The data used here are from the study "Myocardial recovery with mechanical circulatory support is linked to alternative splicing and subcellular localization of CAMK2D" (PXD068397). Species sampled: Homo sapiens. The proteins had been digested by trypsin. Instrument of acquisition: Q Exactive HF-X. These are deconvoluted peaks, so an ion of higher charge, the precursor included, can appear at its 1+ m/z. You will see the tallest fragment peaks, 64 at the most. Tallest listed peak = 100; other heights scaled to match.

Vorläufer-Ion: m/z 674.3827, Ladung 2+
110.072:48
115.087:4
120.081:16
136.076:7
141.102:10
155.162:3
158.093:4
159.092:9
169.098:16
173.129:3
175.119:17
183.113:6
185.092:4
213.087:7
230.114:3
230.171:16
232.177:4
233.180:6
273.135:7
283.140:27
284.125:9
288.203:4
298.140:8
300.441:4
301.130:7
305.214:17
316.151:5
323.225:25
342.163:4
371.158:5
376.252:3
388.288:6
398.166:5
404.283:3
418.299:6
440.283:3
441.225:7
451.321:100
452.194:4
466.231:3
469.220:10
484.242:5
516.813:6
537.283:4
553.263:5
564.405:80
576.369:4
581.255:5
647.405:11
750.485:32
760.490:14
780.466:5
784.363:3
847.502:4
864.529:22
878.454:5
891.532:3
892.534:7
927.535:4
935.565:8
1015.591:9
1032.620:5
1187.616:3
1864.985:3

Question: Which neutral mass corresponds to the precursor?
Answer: The value is 1346.751 Da, the product of (m/z − 1.00728) and 2.

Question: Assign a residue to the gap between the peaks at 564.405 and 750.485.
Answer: The step is 186.080; tryptophan (W) has residue mass 186.079 and matches it.

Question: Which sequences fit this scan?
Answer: LSDPANWLK[TMTpro] (prob. 0.99)

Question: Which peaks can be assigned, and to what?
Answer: [(141.102, "int. PA-CO"), (159.092, "imm W"), (169.098, "int. PA"), (173.129, "a2"), (183.113, "b2-H2O"), (185.092, "int. DP-CO"), (213.087, "int. DP"), (273.135, "int. NW-CO"), (283.140, "int. PAN"), (284.125, "int. DPA"), (298.140, "b3-H2O"), (301.130, "int. NW"), (305.214, "cleaved tag"), (316.151, "b3"), (371.158, "int. SDPA"), (398.166, "int. DPAN"), (451.321, "y1"), (466.231, "b5-H2O"), (469.220, "int. PANW"), (484.242, "b5"), (516.813, "y6++"), (564.405, "y2"), (581.255, "b6-NH3"), (750.485, "y3"), (784.363, "b7"), (847.502, "y4-NH3"), (864.529, "y4"), (935.565, "y5"), (1015.591, "y6-NH3"), (1032.620, "y6")]

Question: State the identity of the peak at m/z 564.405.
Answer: That's y2 at m/z 564.405, in other words the last 2 residues (LK), charge 1+.